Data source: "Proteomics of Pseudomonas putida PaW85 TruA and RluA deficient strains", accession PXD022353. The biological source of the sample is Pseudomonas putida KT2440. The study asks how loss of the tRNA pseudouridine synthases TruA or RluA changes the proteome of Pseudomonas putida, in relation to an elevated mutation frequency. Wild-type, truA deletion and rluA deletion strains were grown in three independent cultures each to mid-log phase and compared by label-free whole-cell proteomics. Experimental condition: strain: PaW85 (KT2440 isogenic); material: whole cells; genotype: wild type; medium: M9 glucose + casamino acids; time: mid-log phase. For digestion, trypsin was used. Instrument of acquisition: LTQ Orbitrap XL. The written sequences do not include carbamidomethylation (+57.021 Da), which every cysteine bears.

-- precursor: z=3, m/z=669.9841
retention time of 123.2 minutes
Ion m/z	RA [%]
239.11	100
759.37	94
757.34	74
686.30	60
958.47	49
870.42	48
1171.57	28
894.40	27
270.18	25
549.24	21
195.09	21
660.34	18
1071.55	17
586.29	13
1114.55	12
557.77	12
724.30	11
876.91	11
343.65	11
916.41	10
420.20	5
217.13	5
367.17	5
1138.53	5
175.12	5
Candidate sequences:
1) THQNQDLGPFIAHEMNR, probability 0.99
Elemental formula: C85H130N28O27S
Calculated mass: 2006.9381 Da
Error: -3.8 ppm
Explained intensity: 65%
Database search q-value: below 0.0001
Protein: NADH-quinone oxidoreductase subunit G (nuoG, Q88FH2)
Protein positions: 134-150
Organism: Pseudomonas putida
Peak annotations: y1 = 175.12, b2 = 239.11, y5^2 = 343.65, b3 = 367.17, y3 = 420.20, y4 = 549.24, y9^2 = 557.77, y10^2 = 586.29, y5 = 686.30, b6 = 724.30, y6 = 757.34, y7 = 870.42, y15-NH3^2 = 876.91, b8 = 894.40, y9 = 1114.55, b10 = 1138.53, y10 = 1171.57